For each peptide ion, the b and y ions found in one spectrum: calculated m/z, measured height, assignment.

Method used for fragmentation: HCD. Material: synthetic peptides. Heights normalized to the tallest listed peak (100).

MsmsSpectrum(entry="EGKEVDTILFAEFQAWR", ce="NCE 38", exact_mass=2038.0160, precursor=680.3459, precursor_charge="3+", peak_list={175.119: (69, "y1"), 315.166: (4, "b3"), 361.198: (33, "y2"), 432.235: (42, "y3"), 444.209: (17, "b4"), 493.264: (3, "b9(2+)"), 543.277: (31, "b5"), 560.294: (35, "y4"), 658.304: (16, "b6"), 707.362: (92, "y5"), 759.352: (33, "b7"), 836.405: (97, "y6"), 872.436: (39, "b8"), 907.442: (100, "y7"), 985.520: (14, "b9"), 1054.510: (83, "y8"), 1167.595: (19, "y9")})

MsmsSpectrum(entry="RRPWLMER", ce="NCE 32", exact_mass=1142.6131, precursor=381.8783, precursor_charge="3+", peak_list={157.108: (20, "b2(2+)"), 175.119: (100, "y1"), 218.105: (4, "y3(2+)"), 298.674: (5, "b4(2+)"), 304.162: (23, "y2"), 313.210: (3, "b2"), 355.216: (23, "b5(2+)"), 410.262: (5, "b3"), 416.213: (5, "y6(2+)"), 420.737: (20, "b6(2+)"), 435.202: (99, "y3"), 485.258: (19, "b7(2+)"), 494.263: (38, "y7(2+)"), 548.286: (60, "y4"), 709.426: (4, "b5"), 734.365: (19, "y5"), 831.418: (22, "y6")})

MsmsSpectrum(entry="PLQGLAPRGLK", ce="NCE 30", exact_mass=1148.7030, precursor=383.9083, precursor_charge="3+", peak_list={147.113: (43, "y1"), 211.144: (38, "b2"), 285.690: (20, "y5(2+)"), 321.208: (17, "y6(2+)"), 339.203: (19, "b3"), 396.224: (27, "b4"), 406.261: (29, "y8(2+)"), 470.290: (25, "y9(2+)"), 473.319: (8, "y4"), 509.308: (23, "b5"), 526.832: (22, "y10(2+)"), 570.372: (93, "y5"), 641.409: (71, "y6"), 754.493: (20, "y7"), 811.515: (100, "y8")})

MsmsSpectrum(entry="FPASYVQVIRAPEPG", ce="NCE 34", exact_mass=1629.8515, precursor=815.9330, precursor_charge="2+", peak_list={173.092: (86, "y2"), 245.128: (62, "b2"), 316.166: (29, "b3"), 370.208: (2, "y7(2+)"), 399.187: (9, "y4"), 403.198: (20, "b4"), 470.225: (8, "y5"), 566.261: (8, "b5"), 581.324: (4, "b10(2+)"), 616.843: (4, "b11(2+)"), 626.326: (35, "y6"), 665.329: (8, "b6"), 729.891: (5, "b13(2+)"), 739.410: (47, "y7"), 742.399: (6, "y14(2+)"), 793.388: (6, "b7"), 838.478: (45, "y8"), 892.456: (4, "b8"), 966.537: (100, "y9"), 1065.605: (81, "y10"), 1161.641: (9, "b10"), 1228.668: (44, "y11"), 1232.679: (5, "b11"), 1315.700: (59, "y12"), 1386.738: (51, "y13"), 1458.774: (11, "b13"), 1483.790: (7, "y14")})

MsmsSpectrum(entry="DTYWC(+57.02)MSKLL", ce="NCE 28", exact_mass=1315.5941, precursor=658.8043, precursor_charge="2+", peak_list={132.102: (57, "y1"), 217.082: (22, "b2"), 245.186: (100, "y2"), 373.281: (10, "y3"), 380.145: (16, "b3"), 460.313: (11, "y4"), 550.767: (8, "y8(2+)"), 566.225: (12, "b4"), 591.353: (12, "y5"), 726.255: (10, "b5"), 751.384: (34, "y6"), 857.296: (6, "b6"), 937.463: (25, "y7"), 944.328: (6, "b7"), 1185.507: (9, "b9")})